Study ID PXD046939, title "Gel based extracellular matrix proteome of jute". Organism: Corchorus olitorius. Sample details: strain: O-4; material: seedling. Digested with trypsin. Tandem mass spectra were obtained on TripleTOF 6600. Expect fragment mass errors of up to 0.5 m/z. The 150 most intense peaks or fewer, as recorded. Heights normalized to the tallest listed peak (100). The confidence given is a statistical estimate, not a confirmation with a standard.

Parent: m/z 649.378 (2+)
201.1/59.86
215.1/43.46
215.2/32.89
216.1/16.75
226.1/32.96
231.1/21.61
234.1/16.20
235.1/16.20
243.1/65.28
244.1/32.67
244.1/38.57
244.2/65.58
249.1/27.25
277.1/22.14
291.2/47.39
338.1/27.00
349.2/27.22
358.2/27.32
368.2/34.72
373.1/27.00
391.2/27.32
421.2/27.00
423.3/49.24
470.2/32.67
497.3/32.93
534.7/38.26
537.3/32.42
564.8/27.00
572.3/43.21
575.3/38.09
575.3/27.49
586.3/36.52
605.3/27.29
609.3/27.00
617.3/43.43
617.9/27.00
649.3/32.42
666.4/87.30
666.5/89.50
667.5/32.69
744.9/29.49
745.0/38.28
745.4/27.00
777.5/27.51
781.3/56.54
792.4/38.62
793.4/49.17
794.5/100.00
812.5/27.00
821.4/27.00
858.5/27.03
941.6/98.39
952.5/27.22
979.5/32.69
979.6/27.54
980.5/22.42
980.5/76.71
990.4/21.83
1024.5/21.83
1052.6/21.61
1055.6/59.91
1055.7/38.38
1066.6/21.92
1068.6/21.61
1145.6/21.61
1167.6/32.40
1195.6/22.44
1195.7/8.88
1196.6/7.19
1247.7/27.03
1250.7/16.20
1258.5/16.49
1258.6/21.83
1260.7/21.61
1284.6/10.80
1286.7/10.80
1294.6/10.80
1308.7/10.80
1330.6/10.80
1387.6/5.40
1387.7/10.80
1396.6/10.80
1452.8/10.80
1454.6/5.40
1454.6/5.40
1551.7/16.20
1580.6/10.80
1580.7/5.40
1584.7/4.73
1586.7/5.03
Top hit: IENFQPVLLPK
ID confidence: very high
Other contenders: none
Formula: C62H100N14O16; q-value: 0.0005; From protein: Villin headpiece (COLO4_28293, A0A1R3HLW9); Position in protein: 34-44; Observed mass: 1296.741 Da; Residues the ladder does not order: I1-E2, P6-V7, P10-K11
Ions assigned:
ion	m/z
a2+	215.1
b2+	243.1
y2+	244.2
y4+	470.2
y6+	666.5
y6+ isotope	667.5
y7-NH3+	777.5
y7+	794.5
y8+	941.6
y9+	1055.6